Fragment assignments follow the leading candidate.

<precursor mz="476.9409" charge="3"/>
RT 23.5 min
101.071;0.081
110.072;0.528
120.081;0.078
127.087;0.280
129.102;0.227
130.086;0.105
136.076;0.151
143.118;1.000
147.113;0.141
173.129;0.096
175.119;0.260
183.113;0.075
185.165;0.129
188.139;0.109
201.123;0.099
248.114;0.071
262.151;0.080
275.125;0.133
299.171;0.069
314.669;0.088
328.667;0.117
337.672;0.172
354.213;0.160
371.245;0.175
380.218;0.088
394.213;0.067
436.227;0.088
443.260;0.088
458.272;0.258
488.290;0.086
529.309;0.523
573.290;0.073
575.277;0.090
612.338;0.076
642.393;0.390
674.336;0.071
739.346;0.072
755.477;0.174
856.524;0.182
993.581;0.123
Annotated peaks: imm Q at 101.07; imm H at 110.07; a1 at 143.12; y1 at 175.12; int. HH at 275.13; b2 at 299.17; b5-H2O^2 at 328.67; b5^2 at 337.67; y3-NH3 at 354.21; b6^2 at 394.21; b3 at 436.23; y4 at 458.27; y9-H2O^2 at 488.29; y5 at 529.31; b4 at 573.29; y6 at 642.39; b5 at 674.34; y7 at 755.48; y8 at 856.52; y9 at 993.58
Match: (+57.02)-IQHHTLLASPVR (70%); alternatively other (30%)
Measured neutral mass: 1427.801 Da

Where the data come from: Organisms in this study: Homo sapiens and Mus musculus. Recorded for this sample: strain: 4T1 (breast cancer cell line); material: exosomes from cell culture supernatant; extract: sequential ultracentrifugation, tryptic digest. Proteolytic enzyme: trypsin. Peptide fragmentation: HCD.